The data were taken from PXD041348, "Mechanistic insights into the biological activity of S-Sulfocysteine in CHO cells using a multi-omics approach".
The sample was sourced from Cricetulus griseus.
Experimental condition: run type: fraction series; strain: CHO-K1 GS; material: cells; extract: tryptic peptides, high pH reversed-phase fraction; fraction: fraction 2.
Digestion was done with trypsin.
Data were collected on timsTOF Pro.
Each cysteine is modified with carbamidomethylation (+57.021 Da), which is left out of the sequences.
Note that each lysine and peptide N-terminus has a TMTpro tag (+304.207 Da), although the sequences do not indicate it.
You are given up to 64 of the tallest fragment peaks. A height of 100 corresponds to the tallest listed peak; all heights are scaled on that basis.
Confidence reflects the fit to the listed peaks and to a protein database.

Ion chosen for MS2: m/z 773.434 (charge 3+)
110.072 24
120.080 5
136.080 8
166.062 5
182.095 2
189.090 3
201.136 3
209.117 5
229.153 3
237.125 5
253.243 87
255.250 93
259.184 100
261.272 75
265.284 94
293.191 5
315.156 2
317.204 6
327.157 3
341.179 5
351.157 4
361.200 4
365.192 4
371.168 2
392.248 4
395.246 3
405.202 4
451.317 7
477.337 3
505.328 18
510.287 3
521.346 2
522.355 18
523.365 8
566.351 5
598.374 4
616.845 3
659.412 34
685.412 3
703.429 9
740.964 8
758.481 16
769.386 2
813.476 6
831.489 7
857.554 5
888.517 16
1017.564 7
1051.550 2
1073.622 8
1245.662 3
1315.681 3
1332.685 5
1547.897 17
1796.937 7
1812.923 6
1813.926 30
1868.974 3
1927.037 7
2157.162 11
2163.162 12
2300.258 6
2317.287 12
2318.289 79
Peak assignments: 451.32 (y1 +K), 522.36 (y2 +A), 659.41 (y3 +H), 758.48 (y4 +V), 857.55 (y5 +V), 1073.62 (y7 +SE), 1813.93 (y14), 1927.04 (y15 +L), 392.25 (b1 +S), 505.33 (b2 +L), 703.43 (b4 +PT), 831.49 (b5 +Q), 888.52 (b6 +G), 1017.56 (b7 +E), 1245.66 (b9 +LD), 1332.69 (b10 +S), 1796.94 (b14), 685.41 (b4-18), 813.48 (b5-18), 1315.68 (b10-17), 477.34 (a2), 2318.29 (parent), 110.07 (immonium H)
Possible peptides:
1. SLPTQGELDSEVVHAK (confidence 0.99)
Chemical formula: C89[13C]14H170N22[15N]4O33
Theoretical neutral mass: 2317.2775 Da
Bond coverage: 13 of 15
Source protein: Coiled-coil domain-containing protein 86 (Ccdc86, G3IE01)
Species: Cricetulus griseus
Observed mass: 2317.280 Da
Residues the ladder does not order: P3-T4, L8-D9